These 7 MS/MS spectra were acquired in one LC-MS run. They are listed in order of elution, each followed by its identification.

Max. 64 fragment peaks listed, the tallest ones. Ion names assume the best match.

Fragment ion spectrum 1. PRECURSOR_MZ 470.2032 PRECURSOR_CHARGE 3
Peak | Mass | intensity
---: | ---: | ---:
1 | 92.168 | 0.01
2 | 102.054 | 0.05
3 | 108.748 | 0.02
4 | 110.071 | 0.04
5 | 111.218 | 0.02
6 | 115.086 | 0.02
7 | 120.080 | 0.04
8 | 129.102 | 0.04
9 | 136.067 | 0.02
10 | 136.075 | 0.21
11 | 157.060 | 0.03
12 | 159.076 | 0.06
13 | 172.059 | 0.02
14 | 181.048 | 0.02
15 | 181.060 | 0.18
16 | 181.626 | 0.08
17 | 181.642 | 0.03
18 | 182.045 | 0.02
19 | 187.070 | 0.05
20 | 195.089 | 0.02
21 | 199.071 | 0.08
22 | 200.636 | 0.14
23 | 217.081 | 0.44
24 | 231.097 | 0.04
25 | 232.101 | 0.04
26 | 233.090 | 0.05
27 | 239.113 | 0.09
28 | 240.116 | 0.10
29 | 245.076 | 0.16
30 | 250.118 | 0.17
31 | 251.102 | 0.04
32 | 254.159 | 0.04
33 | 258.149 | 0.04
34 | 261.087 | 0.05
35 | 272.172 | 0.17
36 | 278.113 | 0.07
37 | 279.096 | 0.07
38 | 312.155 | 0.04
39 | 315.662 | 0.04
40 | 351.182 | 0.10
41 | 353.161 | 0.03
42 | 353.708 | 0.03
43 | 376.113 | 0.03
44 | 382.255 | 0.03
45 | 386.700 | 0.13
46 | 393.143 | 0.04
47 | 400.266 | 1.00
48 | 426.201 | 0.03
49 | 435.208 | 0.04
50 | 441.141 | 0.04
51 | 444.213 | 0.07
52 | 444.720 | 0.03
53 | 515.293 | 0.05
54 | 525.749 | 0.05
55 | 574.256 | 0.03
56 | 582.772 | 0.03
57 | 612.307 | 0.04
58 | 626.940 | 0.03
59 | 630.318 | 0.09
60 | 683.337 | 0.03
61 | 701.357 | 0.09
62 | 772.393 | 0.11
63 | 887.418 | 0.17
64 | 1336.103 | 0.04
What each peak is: y3 at 400.266 | y3²⁺ at 200.636 | y4 at 515.293 | y4²⁺ at 258.149 | y5 at 630.318 | y5²⁺ at 315.662 | y6 at 701.357 | y6²⁺ at 351.182 | y7 at 772.393 | y7²⁺ at 386.700 | y8 at 887.418 | y8²⁺ at 444.213 | y9²⁺ at 525.749 | y10²⁺ at 582.772 | b2 at 245.076 | y1-H2O at 129.102 | y3-H2O at 382.255 | y5-H2O at 612.307 | y6-H2O at 683.337 | y8-H2O²⁺ at 435.208 | y10-NH3²⁺ at 574.256 | a2 at 217.081 | int DA-CO at 159.076 | int DA at 187.070 | int NY-CO at 250.118 | int YD-CO at 251.102 | int PR at 254.159 | int NY at 278.113 | int YD at 279.096 | imm E at 102.054 | imm Y at 136.075
Best hit: DENYDAADDPRK 0.99

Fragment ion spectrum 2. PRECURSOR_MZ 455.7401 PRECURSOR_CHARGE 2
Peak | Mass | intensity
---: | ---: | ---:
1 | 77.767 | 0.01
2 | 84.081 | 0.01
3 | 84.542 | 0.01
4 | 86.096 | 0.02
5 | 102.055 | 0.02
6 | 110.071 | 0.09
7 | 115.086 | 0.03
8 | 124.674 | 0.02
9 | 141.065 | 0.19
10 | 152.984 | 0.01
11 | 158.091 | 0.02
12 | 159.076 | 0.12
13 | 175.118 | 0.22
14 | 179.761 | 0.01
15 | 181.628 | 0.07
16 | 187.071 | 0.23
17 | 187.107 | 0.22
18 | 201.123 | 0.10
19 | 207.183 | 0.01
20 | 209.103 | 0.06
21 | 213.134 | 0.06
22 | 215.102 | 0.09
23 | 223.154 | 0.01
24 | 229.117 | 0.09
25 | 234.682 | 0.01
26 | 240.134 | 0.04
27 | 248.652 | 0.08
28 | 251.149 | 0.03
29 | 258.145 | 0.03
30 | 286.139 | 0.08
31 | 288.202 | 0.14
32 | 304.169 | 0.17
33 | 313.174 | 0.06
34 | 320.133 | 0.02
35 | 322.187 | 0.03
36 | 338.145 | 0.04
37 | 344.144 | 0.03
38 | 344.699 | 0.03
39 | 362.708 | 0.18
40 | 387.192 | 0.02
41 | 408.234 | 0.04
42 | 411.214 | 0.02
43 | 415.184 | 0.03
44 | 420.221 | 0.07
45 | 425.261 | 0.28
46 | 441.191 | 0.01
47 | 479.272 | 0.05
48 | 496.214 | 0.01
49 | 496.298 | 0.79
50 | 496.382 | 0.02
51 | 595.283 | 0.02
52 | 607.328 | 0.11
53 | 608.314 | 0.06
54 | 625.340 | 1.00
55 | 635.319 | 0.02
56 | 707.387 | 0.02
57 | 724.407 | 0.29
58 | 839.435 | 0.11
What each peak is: y1 at 175.118 | y2 at 288.202 | y3 at 425.261 | y4 at 496.298 | y4²⁺ at 248.652 | y5 at 625.340 | y5²⁺ at 313.174 | y6 at 724.407 | y6²⁺ at 362.708 | y7 at 839.435 | y7²⁺ at 420.221 | b2 at 187.071 | b3 at 286.139 | b4 at 415.184 | y1-NH3 at 158.091 | y3-NH3 at 408.234 | y4-NH3 at 479.272 | y5-H2O at 607.328 | y5-NH3 at 608.314 | y5-H2O²⁺ at 304.169 | y6-NH3 at 707.387 | y7-H2O²⁺ at 411.214 | a2 at 159.076 | a3 at 258.145 | int DV-CO at 187.107 | int VE-CO at 201.123 | int AH at 209.103 | int DV at 215.102 | int HL-CO at 223.154 | int VE at 229.117 | int HL at 251.149 | int EAH-H2O at 320.133 | int AHL at 322.187 | int EAH at 338.145 | int DVE at 344.144 | imm L/I at 86.096 | imm E at 102.055 | imm H at 110.071
Best hit: ADVEAHLR 0.99

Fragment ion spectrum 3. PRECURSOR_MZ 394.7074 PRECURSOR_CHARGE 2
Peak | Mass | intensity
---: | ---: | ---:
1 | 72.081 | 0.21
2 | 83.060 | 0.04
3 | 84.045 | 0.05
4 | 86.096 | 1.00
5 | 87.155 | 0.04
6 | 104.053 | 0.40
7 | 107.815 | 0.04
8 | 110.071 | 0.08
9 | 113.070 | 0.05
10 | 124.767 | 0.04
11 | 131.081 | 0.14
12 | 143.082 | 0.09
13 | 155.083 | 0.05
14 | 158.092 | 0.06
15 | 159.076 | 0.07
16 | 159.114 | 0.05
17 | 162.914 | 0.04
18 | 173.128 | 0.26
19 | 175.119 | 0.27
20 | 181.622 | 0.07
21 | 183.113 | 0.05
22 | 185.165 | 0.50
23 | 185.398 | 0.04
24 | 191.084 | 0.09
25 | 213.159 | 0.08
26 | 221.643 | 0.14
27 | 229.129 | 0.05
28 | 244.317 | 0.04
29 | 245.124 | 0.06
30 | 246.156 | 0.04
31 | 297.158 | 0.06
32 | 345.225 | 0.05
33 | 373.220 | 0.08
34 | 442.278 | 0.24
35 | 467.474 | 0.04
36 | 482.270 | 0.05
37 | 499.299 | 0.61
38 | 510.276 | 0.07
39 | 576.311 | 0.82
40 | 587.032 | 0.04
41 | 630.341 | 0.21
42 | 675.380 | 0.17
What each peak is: y1 at 175.119 | y2 at 246.156 | y3 at 345.225 | y4 at 442.278 | y4²⁺ at 221.643 | y5 at 499.299 | y6 at 630.341 | b2 at 159.076 | y1-NH3 at 158.092 | y2-NH3 at 229.129 | y5-NH3 at 482.270 | a2 at 131.081 | imm V at 72.081 | imm M at 104.053
Best hit: ASMGPVAR 0.99

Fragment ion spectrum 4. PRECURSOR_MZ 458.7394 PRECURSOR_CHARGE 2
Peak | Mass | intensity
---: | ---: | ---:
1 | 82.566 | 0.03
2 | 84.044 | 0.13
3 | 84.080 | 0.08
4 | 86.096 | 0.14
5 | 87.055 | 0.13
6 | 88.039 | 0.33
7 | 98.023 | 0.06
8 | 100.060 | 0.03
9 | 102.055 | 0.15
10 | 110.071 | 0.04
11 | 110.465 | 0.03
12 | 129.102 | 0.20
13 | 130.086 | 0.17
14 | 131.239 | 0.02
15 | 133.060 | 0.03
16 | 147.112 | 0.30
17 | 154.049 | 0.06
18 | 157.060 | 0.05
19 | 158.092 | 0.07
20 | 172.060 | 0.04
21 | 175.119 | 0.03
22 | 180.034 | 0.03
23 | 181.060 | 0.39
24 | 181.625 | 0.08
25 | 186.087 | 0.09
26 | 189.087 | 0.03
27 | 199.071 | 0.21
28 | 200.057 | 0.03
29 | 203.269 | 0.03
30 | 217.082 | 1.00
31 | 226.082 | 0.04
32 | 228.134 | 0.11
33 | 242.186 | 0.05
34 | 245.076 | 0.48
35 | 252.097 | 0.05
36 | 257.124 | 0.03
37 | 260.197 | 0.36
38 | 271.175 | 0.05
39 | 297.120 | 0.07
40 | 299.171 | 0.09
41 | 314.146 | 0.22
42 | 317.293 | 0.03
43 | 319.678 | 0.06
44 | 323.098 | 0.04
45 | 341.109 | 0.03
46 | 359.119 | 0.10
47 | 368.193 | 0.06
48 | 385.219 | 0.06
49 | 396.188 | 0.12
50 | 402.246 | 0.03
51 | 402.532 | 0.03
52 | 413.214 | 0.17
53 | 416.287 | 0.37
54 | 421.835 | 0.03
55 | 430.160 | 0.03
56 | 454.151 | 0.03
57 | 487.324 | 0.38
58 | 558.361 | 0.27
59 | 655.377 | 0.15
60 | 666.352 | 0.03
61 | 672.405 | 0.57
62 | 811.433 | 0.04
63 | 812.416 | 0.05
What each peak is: y1 at 147.112 | y2 at 260.197 | y4 at 416.287 | y5 at 487.324 | y6 at 558.361 | y7 at 672.405 | b2 at 245.076 | b3 at 359.119 | b4 at 430.160 | y1-H2O at 129.102 | y1-NH3 at 130.086 | y2-H2O at 242.186 | y7-NH3 at 655.377 | b3-H2O at 341.109 | a1 at 88.039 | a2 at 217.082 | int NA-CO at 158.092 | int NA at 186.087 | int AGV at 228.134 | int NAA at 257.124 | int AAGV at 299.171 | int NAAG at 314.146 | imm E-H2O at 84.044 | imm K-NH3 at 84.080 | imm L/I at 86.096 | imm N at 87.055 | imm E at 102.055
Best hit: DENAAGVIK 0.99

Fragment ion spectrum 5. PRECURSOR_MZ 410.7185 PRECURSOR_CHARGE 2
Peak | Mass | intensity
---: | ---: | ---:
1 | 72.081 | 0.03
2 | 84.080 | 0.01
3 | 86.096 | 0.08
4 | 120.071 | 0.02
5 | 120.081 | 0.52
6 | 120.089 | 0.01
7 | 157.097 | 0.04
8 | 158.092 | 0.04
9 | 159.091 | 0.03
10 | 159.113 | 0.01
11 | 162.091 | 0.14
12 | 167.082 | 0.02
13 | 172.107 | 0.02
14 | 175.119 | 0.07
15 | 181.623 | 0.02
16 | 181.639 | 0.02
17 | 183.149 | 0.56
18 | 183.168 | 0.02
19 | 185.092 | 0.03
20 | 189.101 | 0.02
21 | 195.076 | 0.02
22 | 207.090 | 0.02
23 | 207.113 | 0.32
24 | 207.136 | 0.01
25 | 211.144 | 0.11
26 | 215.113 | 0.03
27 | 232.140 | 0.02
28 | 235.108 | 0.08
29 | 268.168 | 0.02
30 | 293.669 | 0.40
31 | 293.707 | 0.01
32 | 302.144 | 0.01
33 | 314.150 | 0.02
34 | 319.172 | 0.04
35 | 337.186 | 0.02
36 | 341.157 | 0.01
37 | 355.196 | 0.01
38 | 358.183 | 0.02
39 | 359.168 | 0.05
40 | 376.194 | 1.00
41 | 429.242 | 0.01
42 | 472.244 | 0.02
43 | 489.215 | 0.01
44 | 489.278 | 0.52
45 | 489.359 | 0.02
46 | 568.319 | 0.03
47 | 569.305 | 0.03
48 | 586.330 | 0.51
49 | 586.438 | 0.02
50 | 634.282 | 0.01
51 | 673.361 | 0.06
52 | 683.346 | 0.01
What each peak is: y1 at 175.119 | y2 at 232.140 | y3 at 319.172 | y4 at 376.194 | y5 at 489.278 | y6 at 586.330 | y6²⁺ at 293.669 | y7 at 673.361 | y7²⁺ at 337.186 | b2 at 235.108 | y1-NH3 at 158.092 | y2-NH3 at 215.113 | y3-NH3 at 302.144 | y4-H2O at 358.183 | y4-NH3 at 359.168 | y6-H2O at 568.319 | y6-NH3 at 569.305 | b3-H2O at 314.150 | a2 at 207.113 | int SP-CO at 157.097 | int SP-H2O at 167.082 | int PI-CO at 183.149 | int SP at 185.092 | int PI at 211.144 | int PIG at 268.168 | int SPIG at 355.196 | imm L/I at 86.096 | imm F at 120.081
Best hit: FSPIGSGR 0.99

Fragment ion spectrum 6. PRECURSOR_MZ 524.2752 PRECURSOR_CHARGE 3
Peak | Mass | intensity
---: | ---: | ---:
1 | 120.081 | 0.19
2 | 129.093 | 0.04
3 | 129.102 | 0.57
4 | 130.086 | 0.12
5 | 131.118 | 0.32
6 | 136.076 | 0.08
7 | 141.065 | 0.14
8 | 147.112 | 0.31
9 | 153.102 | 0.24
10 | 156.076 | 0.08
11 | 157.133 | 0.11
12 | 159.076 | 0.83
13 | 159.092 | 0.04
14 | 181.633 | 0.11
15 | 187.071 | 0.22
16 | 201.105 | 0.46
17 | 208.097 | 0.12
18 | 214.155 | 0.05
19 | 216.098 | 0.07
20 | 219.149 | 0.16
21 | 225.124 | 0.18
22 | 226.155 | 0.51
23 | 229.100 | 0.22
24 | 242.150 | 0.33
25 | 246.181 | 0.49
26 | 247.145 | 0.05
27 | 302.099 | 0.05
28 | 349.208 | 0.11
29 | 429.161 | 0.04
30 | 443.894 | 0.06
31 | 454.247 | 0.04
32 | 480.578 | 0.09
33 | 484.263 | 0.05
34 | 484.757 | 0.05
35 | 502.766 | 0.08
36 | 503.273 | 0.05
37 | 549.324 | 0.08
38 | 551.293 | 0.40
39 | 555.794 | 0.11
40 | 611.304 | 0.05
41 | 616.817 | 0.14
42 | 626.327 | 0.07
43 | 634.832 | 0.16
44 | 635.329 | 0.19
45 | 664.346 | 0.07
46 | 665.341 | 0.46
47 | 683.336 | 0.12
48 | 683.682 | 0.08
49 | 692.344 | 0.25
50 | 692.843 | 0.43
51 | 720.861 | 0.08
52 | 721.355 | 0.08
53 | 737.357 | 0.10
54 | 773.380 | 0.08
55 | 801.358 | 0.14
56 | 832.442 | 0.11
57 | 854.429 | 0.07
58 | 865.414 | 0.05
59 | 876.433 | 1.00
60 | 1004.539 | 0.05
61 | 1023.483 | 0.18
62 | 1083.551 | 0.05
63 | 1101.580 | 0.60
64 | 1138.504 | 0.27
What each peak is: y1 at 147.112 | y3 at 349.208 | y5 at 549.324 | y6 at 664.346 | y8 at 876.433 | y9 at 1004.539 | y9²⁺ at 502.766 | y10 at 1101.580 | y10²⁺ at 551.293 | y11²⁺ at 616.817 | y12²⁺ at 665.341 | y12³⁺ at 443.894 | b2 at 242.150 | b8²⁺ at 454.247 | y1-H2O at 129.102 | y1-NH3 at 130.086 | y10-H2O at 1083.551 | y13-NH3²⁺ at 720.861 | b2-NH3 at 225.124 | a2 at 214.155 | int PDDT at 429.161
Best hit: IQPMPKPDDTVTTK 0.99

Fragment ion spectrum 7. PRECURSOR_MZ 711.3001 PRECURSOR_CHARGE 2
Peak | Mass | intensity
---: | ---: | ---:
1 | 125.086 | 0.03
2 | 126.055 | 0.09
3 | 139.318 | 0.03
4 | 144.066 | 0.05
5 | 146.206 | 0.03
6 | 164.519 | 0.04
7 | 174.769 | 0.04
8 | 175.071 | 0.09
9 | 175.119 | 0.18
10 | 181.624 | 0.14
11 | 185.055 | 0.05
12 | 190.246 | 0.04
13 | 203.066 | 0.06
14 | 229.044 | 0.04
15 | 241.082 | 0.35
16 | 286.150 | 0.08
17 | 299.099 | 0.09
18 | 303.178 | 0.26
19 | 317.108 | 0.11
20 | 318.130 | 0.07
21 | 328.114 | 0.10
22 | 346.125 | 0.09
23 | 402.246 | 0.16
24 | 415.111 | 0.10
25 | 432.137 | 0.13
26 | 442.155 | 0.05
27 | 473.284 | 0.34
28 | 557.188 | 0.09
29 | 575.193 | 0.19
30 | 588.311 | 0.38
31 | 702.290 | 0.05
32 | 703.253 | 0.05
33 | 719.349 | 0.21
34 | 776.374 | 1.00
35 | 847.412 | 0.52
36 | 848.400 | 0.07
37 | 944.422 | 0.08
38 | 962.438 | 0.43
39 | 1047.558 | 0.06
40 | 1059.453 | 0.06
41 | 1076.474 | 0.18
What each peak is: y1 at 175.119 | y2 at 303.178 | y3 at 402.246 | y4 at 473.284 | y5 at 588.311 | y6 at 719.349 | y7 at 776.374 | y8 at 847.412 | y9 at 962.438 | y10 at 1076.474 | b1 at 144.066 | b3 at 346.125 | b5 at 575.193 | b7 at 703.253 | y2-NH3 at 286.150 | y9-H2O at 944.422 | y10-NH3 at 1059.453 | b2-H2O at 241.082 | b3-H2O at 328.114 | b4-H2O at 442.155 | b5-H2O at 557.188 | a3 at 318.130 | prec-H2O²⁺ at 702.290 | int DS-CO at 175.071 | int DS-H2O at 185.055 | int DS at 203.066 | int DSN-H2O at 299.099 | int DSN at 317.108 | int DSND at 432.137
Best hit: [Acetyl]-TDSNDAGMDAVQR 0.99

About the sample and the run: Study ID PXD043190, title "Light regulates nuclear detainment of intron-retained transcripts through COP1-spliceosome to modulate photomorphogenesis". The analysed material came from Arabidopsis thaliana. Sample details: genotype: DCS3 overexpression (HA tag); treatment: immunoprecipitation bait DCS3 (HA tag). The peptides result from digestion with trypsin. Setup: Orbitrap Fusion, HCD.